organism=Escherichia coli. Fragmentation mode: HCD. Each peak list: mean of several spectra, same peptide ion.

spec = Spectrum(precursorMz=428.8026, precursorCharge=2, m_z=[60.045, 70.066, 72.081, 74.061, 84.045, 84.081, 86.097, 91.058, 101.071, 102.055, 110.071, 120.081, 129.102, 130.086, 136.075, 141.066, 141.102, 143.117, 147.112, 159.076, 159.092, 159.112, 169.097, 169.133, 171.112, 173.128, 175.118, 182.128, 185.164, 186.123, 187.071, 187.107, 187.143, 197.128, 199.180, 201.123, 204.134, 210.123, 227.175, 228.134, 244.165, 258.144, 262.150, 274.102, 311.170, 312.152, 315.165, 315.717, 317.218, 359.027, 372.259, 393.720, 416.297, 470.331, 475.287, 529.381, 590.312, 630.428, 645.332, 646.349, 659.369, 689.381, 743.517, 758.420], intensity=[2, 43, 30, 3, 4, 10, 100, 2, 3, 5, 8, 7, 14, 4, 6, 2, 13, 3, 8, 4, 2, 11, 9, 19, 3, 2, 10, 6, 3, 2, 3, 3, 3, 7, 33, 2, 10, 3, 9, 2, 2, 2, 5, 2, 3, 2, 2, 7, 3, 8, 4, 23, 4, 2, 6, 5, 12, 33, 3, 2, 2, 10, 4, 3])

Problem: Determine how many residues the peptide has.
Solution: 7 residues in total.

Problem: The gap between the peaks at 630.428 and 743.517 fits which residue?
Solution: Observed difference: 113.089. Matching residue: leucine or isoleucine (L/I). Residue mass: 113.084.

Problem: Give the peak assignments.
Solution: 74.061 (imm. T), 84.081 (imm. K-NH3), 86.097 (imm. L/I), 175.118 (y1+), 199.180 (a2+), 227.175 (b2+), 315.717 (y5++), 372.259 (y6++), 416.297 (y3+), 529.381 (y4+), 630.428 (y5+), 743.517 (y6+)

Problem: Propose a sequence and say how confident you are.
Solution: IITLLKR (prob. 90%)

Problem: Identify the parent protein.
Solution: 3-dehydroquinate synthase (aroB, P07639), residues 293 to 299.

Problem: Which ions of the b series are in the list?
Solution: b2.